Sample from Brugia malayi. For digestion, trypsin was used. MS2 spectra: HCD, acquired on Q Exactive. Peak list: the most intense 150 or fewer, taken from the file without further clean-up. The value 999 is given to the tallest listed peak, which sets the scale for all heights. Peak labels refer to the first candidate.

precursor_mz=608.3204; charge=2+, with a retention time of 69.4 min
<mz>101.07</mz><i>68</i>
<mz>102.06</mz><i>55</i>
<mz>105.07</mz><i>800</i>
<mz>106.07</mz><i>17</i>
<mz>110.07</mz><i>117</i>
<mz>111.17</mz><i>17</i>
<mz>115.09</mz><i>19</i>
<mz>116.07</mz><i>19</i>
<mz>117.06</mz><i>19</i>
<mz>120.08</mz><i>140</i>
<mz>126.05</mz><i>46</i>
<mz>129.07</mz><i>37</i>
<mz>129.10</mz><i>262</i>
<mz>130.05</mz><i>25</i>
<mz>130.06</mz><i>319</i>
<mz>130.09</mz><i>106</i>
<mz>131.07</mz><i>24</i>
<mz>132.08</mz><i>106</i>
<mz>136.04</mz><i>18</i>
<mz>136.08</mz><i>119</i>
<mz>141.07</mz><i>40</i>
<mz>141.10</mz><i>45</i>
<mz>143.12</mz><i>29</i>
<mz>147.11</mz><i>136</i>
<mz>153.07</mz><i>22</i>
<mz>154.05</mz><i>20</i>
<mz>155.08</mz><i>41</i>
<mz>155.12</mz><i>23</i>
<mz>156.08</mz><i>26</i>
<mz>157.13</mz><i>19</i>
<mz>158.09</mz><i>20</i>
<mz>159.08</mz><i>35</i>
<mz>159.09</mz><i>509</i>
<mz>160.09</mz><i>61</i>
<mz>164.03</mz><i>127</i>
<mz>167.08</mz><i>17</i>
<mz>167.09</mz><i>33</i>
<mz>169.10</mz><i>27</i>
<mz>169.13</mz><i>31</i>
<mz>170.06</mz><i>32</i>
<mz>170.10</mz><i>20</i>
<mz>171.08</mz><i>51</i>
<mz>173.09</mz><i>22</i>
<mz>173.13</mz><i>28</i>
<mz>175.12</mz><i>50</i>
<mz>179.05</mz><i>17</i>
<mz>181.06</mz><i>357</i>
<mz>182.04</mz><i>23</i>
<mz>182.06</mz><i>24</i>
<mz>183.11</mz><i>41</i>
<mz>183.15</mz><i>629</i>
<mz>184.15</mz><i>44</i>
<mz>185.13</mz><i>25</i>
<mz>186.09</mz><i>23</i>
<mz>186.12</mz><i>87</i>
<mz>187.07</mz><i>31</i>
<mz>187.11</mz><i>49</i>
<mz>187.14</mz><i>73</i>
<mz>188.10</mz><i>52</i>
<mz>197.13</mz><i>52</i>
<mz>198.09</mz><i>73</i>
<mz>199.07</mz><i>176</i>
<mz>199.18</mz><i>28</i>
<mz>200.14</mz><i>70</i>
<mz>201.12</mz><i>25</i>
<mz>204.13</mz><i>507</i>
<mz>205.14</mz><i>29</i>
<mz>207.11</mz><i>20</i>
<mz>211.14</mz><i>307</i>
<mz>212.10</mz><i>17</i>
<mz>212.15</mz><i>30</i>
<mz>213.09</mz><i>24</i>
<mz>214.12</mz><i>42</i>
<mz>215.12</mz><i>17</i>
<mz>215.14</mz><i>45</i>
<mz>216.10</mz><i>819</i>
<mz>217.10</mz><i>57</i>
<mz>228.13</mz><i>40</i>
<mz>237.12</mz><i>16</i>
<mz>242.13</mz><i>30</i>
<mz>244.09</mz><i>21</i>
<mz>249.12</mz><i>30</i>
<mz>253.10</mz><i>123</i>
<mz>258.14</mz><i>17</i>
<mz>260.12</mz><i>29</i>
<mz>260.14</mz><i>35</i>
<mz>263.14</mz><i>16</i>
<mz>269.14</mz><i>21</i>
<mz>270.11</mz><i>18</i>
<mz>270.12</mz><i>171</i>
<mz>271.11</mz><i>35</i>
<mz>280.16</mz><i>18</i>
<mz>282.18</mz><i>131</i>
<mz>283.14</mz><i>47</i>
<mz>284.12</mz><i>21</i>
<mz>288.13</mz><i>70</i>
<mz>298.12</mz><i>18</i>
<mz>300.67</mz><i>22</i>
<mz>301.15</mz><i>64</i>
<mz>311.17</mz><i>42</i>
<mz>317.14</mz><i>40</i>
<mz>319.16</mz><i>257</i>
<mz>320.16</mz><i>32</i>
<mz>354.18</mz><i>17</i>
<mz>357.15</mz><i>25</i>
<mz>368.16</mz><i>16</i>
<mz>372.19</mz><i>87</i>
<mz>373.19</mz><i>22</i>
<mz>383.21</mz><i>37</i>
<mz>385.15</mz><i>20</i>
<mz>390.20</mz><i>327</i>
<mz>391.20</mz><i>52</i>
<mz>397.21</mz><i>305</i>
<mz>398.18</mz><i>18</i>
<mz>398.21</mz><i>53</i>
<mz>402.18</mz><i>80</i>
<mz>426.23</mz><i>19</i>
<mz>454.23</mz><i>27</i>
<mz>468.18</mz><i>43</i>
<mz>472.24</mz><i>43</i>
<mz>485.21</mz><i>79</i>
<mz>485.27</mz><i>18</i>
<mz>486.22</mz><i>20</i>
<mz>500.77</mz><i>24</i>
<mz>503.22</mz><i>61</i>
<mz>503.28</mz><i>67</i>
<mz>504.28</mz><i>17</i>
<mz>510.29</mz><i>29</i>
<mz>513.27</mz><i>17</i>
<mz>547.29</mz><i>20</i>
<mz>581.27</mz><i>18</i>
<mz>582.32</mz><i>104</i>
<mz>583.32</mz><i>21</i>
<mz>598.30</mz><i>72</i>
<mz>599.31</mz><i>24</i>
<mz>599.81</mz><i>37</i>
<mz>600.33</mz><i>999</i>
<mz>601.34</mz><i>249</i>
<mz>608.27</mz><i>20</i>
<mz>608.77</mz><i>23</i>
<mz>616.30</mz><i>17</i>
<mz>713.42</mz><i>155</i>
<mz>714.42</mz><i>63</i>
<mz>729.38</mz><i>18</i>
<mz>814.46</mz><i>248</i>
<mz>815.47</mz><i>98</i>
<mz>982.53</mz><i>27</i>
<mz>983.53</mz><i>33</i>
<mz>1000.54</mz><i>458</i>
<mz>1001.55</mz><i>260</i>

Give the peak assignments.
m/z 147.11: y1 +K
m/z 204.13: y2 +G
m/z 319.16: y3 +D
m/z 390.20: y4 +A
m/z 503.28: y5 +I
m/z 600.33: y6 +P
m/z 300.67: y6(2+)
m/z 713.42: y7 +I
m/z 814.46: y8 +T
m/z 1000.54: y9 +W
m/z 500.77: y9(2+)
m/z 216.10: b2 +SQ
m/z 402.18: b3 +W
m/z 503.22: b4 +T
m/z 616.30: b5 +I
m/z 129.10: y1-H2O
m/z 130.09: y1-NH3
m/z 186.12: y2-H2O
m/z 187.11: y2-NH3
m/z 301.15: y3-H2O
m/z 372.19: y4-H2O
m/z 485.27: y5-H2O
m/z 582.32: y6-H2O
m/z 982.53: y9-H2O
m/z 198.09: b2-H2O
m/z 199.07: b2-NH3
m/z 385.15: b3-NH3
m/z 485.21: b4-H2O
m/z 598.30: b5-H2O
m/z 188.10: a2
m/z 157.13: int(IA-CO)
m/z 159.08: int(AD-CO)
m/z 183.15: int(IP-CO)
m/z 185.13: int(IA)
m/z 187.07: int(AD)
m/z 187.14: int(TI-CO)
m/z 197.13: int(TI-H2O)
m/z 211.14: int(IP)
m/z 215.14: int(TI)
m/z 244.09: int(ADG)
m/z 260.14: int(WT-CO)
m/z 270.12: int(WT-H2O)
m/z 282.18: int(PIA)
m/z 288.13: int(WT)
m/z 397.21: int(PIAD)
m/z 454.23: int(PIADG)
m/z 101.07: Q immonium
m/z 159.09: W immonium
m/z 160.09: W immonium iso1
m/z 184.15: int(IP-CO) iso1
m/z 205.14: y2 iso1
m/z 212.15: int(IP) iso1
m/z 217.10: b2 iso1
m/z 320.16: y3 iso1
m/z 373.19: y4-H2O iso1
m/z 391.20: y4 iso1
m/z 398.21: int(PIAD) iso1
m/z 486.22: b4-H2O iso1
m/z 504.28: y5 iso1
m/z 583.32: y6-H2O iso1
m/z 601.34: y6 iso1
m/z 714.42: y7 iso1
m/z 815.47: y8 iso1
m/z 983.53: y9-H2O iso1
m/z 1001.55: y9 iso1

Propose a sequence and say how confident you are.
* SQWTIPIADGK, very high

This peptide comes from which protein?
F-actin-capping protein subunit alpha (Bma-cap-1, A0A4E9ESR8), residues 172 to 182; number of other genes with the same peptide: 1.